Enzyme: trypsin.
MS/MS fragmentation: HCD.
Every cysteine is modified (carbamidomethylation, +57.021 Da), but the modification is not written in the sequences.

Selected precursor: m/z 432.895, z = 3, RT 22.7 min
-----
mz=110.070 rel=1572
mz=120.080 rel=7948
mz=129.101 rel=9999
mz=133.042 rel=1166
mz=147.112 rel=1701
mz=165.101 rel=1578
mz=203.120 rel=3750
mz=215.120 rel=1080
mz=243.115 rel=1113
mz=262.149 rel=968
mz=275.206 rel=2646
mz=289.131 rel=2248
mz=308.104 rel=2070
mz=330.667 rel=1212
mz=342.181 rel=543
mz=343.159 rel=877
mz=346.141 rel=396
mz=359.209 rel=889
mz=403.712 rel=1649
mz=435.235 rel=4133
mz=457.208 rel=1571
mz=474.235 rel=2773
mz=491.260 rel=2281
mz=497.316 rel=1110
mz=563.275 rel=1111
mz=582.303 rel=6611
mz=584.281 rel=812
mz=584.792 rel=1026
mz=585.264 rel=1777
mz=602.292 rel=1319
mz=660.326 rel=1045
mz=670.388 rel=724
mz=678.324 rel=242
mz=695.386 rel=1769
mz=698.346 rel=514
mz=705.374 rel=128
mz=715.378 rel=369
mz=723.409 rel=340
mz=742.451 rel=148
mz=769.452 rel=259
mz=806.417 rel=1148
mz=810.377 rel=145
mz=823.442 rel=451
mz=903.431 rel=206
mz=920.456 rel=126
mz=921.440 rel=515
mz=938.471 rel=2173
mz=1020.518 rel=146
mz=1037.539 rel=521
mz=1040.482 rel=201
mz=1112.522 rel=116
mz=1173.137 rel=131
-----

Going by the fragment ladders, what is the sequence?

Since the precursor at m/z 432.895 has charge 3+, its neutral mass is 1295.663 Da.

From the C-terminus, the y series, with water plus one proton (19.018) as its origin:
y1 147.112: +128.094 = K
y2 275.206: +128.094 = K
y3 435.235: +160.029 = C(+57.02)
y4 582.303: +147.068 = F
y5 695.386: +113.083 = L/I
y6 823.442: +128.056 = Q
y7 938.471: +115.029 = D
y8 1037.539: +99.068 = V
The last y ion falls 259.13 short of MH+, which corresponds to perhaps K + M (order unknown)

b series, read from the N-terminus, starting from a proton (1.007):
b ion 359.209: +358.202 = a gap, not read here
b ion 474.235: +115.026 = D
b ion 602.292: +128.057 = Q
b ion 715.378: +113.086 = L/I

Together the steps give {259.13}VDQLFCKK, with each open stretch written as its mass. L is written for L/I.

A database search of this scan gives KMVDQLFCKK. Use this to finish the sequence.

Gap 259.13 -> KM (259.135)
Whole peptide: calculated 1295.673 Da, measured 1295.663.

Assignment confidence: confident
Peaks accounted for:
- 120.080: immonium F
- 129.101: y1-H2O
- 133.042: immonium C(cam)
- 147.112: y1
- 243.115: b2-NH3
- 275.206: y2
- 289.131: internal CK
- 308.104: internal FC
- 342.181: b3-NH3
- 343.159: internal VDQ
- 346.141: internal MVD
- 359.209: b3
- 403.712: y6-NH3++
- 435.235: y3
- 457.208: b4-NH3
- 474.235: b4
- 582.303: y4
- 584.281: b5-H2O
- 584.792: y9++
- 585.264: b5-NH3
- 602.292: b5
- 695.386: y5
- 698.346: b6-NH3
- 715.378: b6
- 806.417: y6-NH3
- 823.442: y6
- 920.456: y7-H2O
- 921.440: y7-NH3
- 938.471: y7
- 1020.518: y8-NH3
- 1037.539: y8